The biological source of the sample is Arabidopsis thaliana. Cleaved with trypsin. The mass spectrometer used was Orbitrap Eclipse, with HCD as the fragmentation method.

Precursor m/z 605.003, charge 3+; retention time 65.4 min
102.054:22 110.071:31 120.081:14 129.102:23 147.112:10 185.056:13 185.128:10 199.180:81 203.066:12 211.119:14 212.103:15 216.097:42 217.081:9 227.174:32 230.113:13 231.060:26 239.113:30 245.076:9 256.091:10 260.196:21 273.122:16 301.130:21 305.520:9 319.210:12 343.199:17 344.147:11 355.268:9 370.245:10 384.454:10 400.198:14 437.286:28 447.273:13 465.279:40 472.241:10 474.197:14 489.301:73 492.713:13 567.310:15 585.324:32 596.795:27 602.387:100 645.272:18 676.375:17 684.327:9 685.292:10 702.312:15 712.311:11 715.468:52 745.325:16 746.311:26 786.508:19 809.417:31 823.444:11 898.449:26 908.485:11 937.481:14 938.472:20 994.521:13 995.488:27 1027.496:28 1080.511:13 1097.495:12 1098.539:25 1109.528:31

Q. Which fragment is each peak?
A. 147.112 y1, 260.196 y2, 489.301 y4, 602.387 y5, 715.468 y6, 786.508 y7, 231.060 b2, 344.147 b3, 472.241 b4, 585.324 b5, 898.449 b8, 1027.496 b9, 1098.539 b10, 129.102 y1-H2O, 370.245 y3-H2O, 567.310 b5-H2O, 1080.511 b10-H2O, 203.066 a2, 343.199 LTQ internal, 355.268 LKL internal, 102.054 E immonium

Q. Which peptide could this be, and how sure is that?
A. DDLKLPTDEALLTQLK (0.99)

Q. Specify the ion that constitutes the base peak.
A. Assignment for m/z 602.387: y5, i.e. the last 5 residues (LTQLK), charge 1+.

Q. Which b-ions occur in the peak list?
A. b2, b3, b4, b5, b8, b9 and b10.